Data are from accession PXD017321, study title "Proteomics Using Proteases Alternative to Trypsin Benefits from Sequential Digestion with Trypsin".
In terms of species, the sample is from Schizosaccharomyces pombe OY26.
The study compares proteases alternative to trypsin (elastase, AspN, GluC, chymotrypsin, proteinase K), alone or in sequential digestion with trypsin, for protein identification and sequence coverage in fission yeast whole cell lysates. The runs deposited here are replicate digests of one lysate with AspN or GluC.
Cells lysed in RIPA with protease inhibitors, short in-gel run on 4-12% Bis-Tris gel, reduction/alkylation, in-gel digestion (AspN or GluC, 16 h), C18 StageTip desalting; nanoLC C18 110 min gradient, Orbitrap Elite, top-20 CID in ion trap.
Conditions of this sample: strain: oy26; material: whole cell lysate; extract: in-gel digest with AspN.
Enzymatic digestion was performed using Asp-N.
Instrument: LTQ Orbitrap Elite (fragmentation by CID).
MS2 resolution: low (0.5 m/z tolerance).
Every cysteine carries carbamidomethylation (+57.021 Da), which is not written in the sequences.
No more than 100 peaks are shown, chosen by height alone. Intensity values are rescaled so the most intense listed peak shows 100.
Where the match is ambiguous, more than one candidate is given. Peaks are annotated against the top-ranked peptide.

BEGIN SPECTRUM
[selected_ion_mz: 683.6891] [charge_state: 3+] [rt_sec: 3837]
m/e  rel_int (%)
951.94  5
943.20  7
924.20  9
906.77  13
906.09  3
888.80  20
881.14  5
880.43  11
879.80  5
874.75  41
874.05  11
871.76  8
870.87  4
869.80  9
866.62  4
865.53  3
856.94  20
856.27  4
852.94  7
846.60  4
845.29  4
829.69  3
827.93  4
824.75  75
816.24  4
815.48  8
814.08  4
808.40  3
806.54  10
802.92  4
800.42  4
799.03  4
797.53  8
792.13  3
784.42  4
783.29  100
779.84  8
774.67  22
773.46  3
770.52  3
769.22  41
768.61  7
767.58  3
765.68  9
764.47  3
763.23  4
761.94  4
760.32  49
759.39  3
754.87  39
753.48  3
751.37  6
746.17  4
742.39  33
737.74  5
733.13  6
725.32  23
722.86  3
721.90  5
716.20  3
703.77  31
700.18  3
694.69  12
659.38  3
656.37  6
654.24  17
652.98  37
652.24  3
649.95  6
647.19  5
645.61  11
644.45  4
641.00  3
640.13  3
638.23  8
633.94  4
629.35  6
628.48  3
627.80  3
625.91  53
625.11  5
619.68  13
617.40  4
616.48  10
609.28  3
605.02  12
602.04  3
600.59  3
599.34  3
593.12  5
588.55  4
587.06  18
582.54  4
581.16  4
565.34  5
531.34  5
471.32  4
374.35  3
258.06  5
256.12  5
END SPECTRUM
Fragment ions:
471.32 y4+
599.34 y5+
654.24 y11++
703.77 y12++
760.32 y13++
824.75 y14++
888.80 y15++
924.20 y16++
531.34 b5+
815.48 y14-H2O++
725.32 b7-H2O+
652.98 b12-H2O++
645.61 y17+++ or y11-NH3++
Leading candidate: DSAQEIVNQHAEKKPEIL
ID confidence: near certain
Also possible: none close
Mods: none
Mass error: -4.1 ppm
Backbone bonds with an ion: 8 of 17
Source protein: Uncharacterized oxidoreductase C663.08c (SPCC663.08c, Q7Z9I3)
Location: 194-211
Order not shown by the fragments: D1-S2, N8-K13, P15-L18